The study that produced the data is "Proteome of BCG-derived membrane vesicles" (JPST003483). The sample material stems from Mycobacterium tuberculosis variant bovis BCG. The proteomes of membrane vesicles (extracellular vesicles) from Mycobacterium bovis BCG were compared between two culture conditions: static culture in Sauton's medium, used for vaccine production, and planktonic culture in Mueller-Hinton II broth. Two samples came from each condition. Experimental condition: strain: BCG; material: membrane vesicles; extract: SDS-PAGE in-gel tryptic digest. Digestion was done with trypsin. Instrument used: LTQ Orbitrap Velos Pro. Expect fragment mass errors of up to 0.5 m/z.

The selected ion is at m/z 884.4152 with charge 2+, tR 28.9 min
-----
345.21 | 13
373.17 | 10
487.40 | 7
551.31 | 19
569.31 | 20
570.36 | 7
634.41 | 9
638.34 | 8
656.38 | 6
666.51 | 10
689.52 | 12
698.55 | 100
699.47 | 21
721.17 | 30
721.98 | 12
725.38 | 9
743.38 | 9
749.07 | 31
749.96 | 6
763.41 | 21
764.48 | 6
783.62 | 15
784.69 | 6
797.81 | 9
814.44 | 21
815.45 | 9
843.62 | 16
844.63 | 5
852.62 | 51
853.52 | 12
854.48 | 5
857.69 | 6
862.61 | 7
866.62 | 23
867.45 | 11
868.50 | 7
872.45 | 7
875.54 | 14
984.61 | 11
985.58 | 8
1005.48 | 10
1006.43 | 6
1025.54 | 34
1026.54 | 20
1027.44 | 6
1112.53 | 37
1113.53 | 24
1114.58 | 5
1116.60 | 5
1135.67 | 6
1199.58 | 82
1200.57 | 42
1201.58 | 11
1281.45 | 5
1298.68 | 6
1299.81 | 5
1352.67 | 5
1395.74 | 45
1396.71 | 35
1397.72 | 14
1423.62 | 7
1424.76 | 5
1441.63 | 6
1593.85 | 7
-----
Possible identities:
* VGDTPVSSFDEM[+15.9949]AAAVR (0.99)
Modified residues: oxidation on M12
Molecular formula: C74H118N20O28S
Error: +0.8 ppm
Share of listed intensity explained: 66%
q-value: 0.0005
Peaks accounted for: 345.21 (y3) | 487.40 (y5) | 634.41 (y6) | 763.41 (y7) | 1025.54 (y9) | 1112.53 (y10) | 1199.58 (y11) | 1298.68 (y12) | 1395.74 (y13) | 698.55 (y13^2+) | 749.07 (y14^2+) | 373.17 (b4) | 569.31 (b6) | 656.38 (b7) | 743.38 (b8) | 1005.48 (b10) | 1281.45 (b12) | 1352.67 (b13) | 1423.62 (b14) | 689.52 (y13-H2O^2+) | 551.31 (b6-H2O) | 638.34 (b7-H2O) | 725.38 (b8-H2O) | 872.45 (b9-H2O) | 1116.60 (b11-H2O) | 875.54 (precursor-H2O^2+) | 570.36 (b6 iso1) | 764.48 (y7 iso1) | 1006.43 (b10 iso1) | 1026.54 (y9 iso1) | 1113.53 (y10 iso1) | 1200.57 (y11 iso1) | 1299.81 (y12 iso1) | 1396.71 (y13 iso1) | 1424.76 (b14 iso1)